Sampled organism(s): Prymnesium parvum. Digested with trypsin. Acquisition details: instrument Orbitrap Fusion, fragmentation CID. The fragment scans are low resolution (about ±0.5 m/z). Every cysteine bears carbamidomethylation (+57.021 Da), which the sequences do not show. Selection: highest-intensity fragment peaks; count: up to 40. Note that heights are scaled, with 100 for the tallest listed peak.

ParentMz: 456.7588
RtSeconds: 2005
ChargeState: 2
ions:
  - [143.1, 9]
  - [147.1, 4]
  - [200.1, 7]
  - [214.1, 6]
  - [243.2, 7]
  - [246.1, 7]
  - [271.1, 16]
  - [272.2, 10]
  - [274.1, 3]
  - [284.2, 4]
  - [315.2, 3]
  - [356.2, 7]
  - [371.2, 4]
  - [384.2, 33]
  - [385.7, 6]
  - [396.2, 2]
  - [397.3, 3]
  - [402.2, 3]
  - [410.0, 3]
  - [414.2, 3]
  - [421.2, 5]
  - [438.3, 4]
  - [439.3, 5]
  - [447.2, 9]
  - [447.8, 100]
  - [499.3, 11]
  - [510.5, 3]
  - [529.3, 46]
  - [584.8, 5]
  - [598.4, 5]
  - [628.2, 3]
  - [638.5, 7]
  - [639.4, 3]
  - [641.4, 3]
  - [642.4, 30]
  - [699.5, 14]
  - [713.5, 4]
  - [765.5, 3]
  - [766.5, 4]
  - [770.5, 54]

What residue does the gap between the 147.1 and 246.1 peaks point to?
That is a gap of 99.0, so it matches valine (V) (residue mass 99.1).

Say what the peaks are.
parent-H2O²⁺ (447.8) | y8 (770.5) | y5 (529.3) | b5 (384.2) | y6 (642.4) | b4 (271.1) | b2 (143.1) | b3 (200.1) | y2 (246.1) | a4 (243.2) | a5 (356.2) | y8²⁺ (385.7) | y9²⁺ (421.2) | b9 (766.5) | y7 (713.5) | y1 (147.1) | y4-H2O (414.2)

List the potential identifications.
AAGALPEGVK
Confidence: 99%

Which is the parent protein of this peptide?
arginine--tRNA ligase (AB1Y20_016477, A0AB34IFZ3), residues 115 to 124.